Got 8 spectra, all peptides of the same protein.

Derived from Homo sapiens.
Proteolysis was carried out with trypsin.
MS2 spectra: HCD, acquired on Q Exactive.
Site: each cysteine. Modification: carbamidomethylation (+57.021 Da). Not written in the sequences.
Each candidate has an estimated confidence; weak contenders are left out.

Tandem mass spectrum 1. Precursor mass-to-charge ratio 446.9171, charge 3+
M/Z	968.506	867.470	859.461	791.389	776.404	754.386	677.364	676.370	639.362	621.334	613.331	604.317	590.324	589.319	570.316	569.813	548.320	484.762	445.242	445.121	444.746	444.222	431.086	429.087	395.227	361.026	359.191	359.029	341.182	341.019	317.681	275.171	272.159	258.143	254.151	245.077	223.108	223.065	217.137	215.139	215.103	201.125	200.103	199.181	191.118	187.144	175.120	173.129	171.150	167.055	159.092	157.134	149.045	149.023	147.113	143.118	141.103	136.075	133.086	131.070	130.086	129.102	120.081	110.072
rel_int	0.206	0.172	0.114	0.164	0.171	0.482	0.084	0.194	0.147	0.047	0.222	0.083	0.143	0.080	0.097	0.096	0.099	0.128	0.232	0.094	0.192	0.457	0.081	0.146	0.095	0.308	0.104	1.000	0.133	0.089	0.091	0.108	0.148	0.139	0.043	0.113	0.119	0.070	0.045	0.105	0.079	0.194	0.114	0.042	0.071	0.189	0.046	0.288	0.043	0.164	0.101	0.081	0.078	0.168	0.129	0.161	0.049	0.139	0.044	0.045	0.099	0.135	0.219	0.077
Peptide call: ISGLTIDGHAVGAK [firm]
Explained peaks:
m/z 110.072: Imm-H
m/z 129.102: y1-H2O
m/z 130.086: y1-NH3
m/z 147.113: y1
m/z 173.129: a2
m/z 201.125: b2
m/z 254.151: int. GLT-H2O
m/z 258.143: b3
m/z 272.159: int. GLT
m/z 275.171: y3
m/z 359.191: int. SGLT
m/z 484.762: y10++
m/z 569.813: y12++
m/z 570.316: y12++ isotope
m/z 604.317: y13-H2O++
m/z 613.331: y13++
m/z 639.362: y7
m/z 754.386: y8
m/z 867.470: y9
m/z 968.506: y10

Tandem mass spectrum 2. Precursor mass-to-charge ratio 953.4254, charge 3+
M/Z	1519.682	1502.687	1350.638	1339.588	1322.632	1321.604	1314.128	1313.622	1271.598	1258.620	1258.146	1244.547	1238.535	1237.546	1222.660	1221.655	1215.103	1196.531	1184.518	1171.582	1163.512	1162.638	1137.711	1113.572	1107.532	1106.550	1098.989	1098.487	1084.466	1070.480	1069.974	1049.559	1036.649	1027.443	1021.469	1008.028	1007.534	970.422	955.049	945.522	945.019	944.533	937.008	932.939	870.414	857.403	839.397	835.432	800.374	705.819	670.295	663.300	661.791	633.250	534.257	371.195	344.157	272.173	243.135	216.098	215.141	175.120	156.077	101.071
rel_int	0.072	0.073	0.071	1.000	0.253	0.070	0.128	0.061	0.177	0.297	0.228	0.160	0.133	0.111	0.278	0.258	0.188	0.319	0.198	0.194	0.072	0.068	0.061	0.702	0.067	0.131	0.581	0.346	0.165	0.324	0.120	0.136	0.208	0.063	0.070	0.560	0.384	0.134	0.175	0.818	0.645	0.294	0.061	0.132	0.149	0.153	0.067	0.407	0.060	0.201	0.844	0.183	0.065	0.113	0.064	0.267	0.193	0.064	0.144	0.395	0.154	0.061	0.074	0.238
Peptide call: LEQYEGPGFCGPLAPGTGGPFTTCHAH [firm]
Explained peaks:
m/z 101.071: Imm-Q
m/z 156.077: y1
m/z 215.141: a2
m/z 216.098: int. GTG
m/z 243.135: b2
m/z 371.195: b3
m/z 534.257: b4
m/z 663.300: b5
m/z 670.295: y13++
m/z 705.819: y14++
m/z 839.397: y17++
m/z 970.422: y8
m/z 1021.469: b9
m/z 1027.443: y9
m/z 1069.974: y21++
m/z 1084.466: y10
m/z 1098.487: y22++
m/z 1098.989: y22++ isotope
m/z 1238.535: b11
m/z 1244.547: y24++
m/z 1339.588: y13
m/z 1502.687: b14-NH3
m/z 1519.682: b14

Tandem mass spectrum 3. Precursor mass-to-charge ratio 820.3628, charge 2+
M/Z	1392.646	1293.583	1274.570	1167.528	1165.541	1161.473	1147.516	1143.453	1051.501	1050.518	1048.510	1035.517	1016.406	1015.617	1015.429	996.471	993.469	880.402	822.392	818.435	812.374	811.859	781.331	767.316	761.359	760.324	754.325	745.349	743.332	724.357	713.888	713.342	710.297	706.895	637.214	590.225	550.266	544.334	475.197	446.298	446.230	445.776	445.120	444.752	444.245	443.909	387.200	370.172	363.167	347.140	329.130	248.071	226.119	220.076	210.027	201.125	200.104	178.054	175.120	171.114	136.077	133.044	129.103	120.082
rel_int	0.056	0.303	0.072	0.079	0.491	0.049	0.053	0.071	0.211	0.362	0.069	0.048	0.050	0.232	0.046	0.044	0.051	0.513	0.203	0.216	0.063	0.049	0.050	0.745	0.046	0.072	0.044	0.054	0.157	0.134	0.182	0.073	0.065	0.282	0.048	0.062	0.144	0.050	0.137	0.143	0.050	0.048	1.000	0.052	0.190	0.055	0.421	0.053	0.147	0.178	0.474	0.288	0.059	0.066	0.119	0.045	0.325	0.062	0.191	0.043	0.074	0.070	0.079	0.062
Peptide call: CSVQN[+0.9840]GLLGCYPDR [firm]
Explained peaks:
m/z 133.044: a1
m/z 136.077: Imm-Y
m/z 171.114: int. GL
m/z 175.120: y1
m/z 220.076: a2
m/z 248.071: b2
m/z 329.130: b3-H2O
m/z 347.140: b3
m/z 370.172: y3-NH3
m/z 387.200: y3
m/z 475.197: b4
m/z 550.266: y4
m/z 590.225: b5
m/z 710.297: y5
m/z 760.324: b7
m/z 767.316: y6
m/z 811.859: prec-NH3++
m/z 880.402: y7
m/z 993.469: y8
m/z 1050.518: y9
m/z 1147.516: y10-H2O
m/z 1165.541: y10
m/z 1293.583: y11
m/z 1392.646: y12

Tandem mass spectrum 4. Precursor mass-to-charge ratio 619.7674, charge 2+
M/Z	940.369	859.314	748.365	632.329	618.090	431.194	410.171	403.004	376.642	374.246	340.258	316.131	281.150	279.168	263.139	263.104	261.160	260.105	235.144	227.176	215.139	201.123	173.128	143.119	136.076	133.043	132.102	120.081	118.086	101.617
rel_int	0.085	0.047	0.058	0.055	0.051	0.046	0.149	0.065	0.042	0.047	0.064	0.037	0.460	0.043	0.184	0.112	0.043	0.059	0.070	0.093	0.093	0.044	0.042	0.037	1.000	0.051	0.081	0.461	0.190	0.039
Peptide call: FDFMGTCVYV [firm]
Explained peaks:
m/z 118.086: y1
m/z 120.081: Imm-F
m/z 133.043: Imm-C(cam)
m/z 136.076: Imm-Y
m/z 260.105: int. CV
m/z 263.104: b2
m/z 263.139: y2-H2O
m/z 281.150: y2
m/z 410.171: b3
m/z 859.314: b7
m/z 940.369: b8-H2O

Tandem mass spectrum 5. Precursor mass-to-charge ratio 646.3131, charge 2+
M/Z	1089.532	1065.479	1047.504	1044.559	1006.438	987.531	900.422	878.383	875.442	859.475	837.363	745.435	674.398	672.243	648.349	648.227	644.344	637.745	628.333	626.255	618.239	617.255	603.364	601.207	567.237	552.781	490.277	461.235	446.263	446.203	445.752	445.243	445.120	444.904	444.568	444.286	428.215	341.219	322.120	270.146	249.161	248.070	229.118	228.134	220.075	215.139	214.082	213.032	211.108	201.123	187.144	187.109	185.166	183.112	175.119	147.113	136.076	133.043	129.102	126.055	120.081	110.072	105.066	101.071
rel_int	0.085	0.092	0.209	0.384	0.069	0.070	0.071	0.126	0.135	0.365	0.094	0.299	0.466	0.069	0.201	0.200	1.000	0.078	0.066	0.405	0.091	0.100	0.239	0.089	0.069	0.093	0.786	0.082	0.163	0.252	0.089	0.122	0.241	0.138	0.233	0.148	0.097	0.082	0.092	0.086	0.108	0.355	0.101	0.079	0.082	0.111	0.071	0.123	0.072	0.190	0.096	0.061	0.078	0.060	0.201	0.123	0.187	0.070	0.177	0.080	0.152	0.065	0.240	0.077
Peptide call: SCGQNAALPAFR [firm]
Explained peaks:
m/z 101.071: Imm-Q
m/z 120.081: Imm-F
m/z 133.043: Imm-C(cam)
m/z 175.119: y1
m/z 220.075: a2
m/z 248.070: b2
m/z 490.277: y4
m/z 601.207: b6-NH3
m/z 603.364: y5
m/z 672.243: b7-NH3
m/z 674.398: y6
m/z 745.435: y7
m/z 859.475: y8
m/z 987.531: y9
m/z 1044.559: y10

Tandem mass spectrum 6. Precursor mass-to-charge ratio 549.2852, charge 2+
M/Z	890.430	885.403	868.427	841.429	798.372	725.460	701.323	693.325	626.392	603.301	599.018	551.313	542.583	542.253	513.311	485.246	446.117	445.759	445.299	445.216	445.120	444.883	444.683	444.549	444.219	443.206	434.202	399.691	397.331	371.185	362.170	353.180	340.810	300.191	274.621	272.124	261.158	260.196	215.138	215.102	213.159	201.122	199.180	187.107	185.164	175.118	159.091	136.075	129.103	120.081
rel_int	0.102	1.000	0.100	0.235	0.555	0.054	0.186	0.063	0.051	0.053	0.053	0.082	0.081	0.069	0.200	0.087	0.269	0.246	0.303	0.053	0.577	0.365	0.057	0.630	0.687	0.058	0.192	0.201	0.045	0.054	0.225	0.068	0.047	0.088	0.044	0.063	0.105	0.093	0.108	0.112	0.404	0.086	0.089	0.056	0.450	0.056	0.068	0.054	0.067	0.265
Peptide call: VLSPSEYFR [firm]
Explained peaks:
m/z 120.081: Imm-F
m/z 136.075: Imm-Y
m/z 175.118: y1
m/z 185.164: a2
m/z 213.159: b2
m/z 272.124: int. SPS
m/z 300.191: b3
m/z 399.691: y6++
m/z 434.202: y7-H2O++
m/z 443.206: y7++
m/z 485.246: y3
m/z 701.323: y5
m/z 798.372: y6
m/z 885.403: y7

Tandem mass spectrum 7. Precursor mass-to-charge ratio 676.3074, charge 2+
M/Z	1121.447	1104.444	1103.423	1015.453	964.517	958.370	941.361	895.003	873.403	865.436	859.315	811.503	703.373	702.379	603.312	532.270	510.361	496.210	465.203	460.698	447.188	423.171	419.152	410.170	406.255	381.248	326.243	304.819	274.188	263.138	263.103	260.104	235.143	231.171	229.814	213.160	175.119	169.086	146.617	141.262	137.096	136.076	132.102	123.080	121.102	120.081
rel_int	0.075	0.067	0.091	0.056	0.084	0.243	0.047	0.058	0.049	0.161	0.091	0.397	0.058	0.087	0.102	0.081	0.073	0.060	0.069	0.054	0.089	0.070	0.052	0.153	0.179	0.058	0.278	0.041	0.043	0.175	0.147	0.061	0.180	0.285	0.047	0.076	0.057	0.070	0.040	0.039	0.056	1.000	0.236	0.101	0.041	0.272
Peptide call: FDFMGTCVYVL [firm]
Explained peaks:
m/z 120.081: Imm-F
m/z 132.102: y1
m/z 136.076: Imm-Y
m/z 213.160: y2-H2O
m/z 231.171: y2
m/z 235.143: int. VY-CO
m/z 260.104: int. CV
m/z 263.103: b2
m/z 263.138: int. VY
m/z 410.170: b3
m/z 423.171: int. CVY
m/z 859.315: b7
m/z 958.370: b8
m/z 1103.423: b9-H2O
m/z 1121.447: b9

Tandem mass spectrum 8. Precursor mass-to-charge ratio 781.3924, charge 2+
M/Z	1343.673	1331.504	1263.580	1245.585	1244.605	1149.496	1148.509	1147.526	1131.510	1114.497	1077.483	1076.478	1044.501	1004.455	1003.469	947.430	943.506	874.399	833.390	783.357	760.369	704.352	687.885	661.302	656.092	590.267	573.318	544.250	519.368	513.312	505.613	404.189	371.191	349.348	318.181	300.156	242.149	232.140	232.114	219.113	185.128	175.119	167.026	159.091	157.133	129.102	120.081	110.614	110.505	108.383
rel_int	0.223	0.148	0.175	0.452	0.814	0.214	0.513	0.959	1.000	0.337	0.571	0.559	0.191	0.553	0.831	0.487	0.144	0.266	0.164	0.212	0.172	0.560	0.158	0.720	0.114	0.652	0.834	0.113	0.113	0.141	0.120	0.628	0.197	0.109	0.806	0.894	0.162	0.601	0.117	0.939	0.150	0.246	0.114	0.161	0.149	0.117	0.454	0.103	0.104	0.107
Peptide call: FAVLQENVAWGN[+0.9840]GR [firm]
Explained peaks:
m/z 120.081: Imm-F
m/z 159.091: Imm-W
m/z 175.119: y1
m/z 219.113: b2
m/z 232.140: y2
m/z 242.149: int. LQ
m/z 318.181: b3
m/z 371.191: int. LQE
m/z 404.189: y4
m/z 590.267: y5
m/z 661.302: y6
m/z 760.369: y7
m/z 1003.469: y9
m/z 1114.497: y10-NH3
m/z 1131.510: y10
m/z 1244.605: y11
m/z 1343.673: y12

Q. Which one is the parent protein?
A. IgGFc-binding protein (FCGBP, Q9Y6R7).